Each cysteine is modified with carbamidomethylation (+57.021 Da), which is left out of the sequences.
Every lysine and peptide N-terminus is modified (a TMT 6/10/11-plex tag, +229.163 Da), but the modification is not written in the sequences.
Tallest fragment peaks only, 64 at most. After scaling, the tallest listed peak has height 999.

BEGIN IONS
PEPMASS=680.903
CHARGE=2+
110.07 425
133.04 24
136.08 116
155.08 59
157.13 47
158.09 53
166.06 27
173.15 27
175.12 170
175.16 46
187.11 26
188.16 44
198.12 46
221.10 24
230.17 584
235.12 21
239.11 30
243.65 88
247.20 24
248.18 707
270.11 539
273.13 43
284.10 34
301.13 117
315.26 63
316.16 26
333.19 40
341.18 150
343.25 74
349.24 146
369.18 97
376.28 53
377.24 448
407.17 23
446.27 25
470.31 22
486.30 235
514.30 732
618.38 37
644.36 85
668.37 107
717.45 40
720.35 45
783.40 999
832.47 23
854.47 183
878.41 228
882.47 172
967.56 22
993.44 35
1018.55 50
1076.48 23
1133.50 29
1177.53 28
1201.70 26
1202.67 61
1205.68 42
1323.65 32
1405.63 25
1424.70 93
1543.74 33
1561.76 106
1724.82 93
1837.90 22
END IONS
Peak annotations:
230.17 cleaved tag
644.36 b3
343.25 b1
315.26 a1
376.28 y1
1018.55 y6
717.45 y4
618.38 y3
832.47 y5
Top candidate: IWDVNQK
Estimated confidence: fairly confident, 90%
Modified residues: only the fixed ones
Cleavages seen: 5 of 6
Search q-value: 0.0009
Source protein: Interleukin-1 receptor antagonist protein (IL1RN, P18510)
Protein positions: 40-46
Taxon: Homo sapiens
Neutral mass: 1359.791 Da
Residues the ladder does not order: N5-Q6

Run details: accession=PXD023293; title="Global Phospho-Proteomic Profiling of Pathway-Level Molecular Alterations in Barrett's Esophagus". organism=Homo sapiens. Proteolytic enzyme: trypsin. The instrument used was Q Exactive HF-X. Processing: isotope clusters collapsed and converted to charge 1; other peaks left as measured.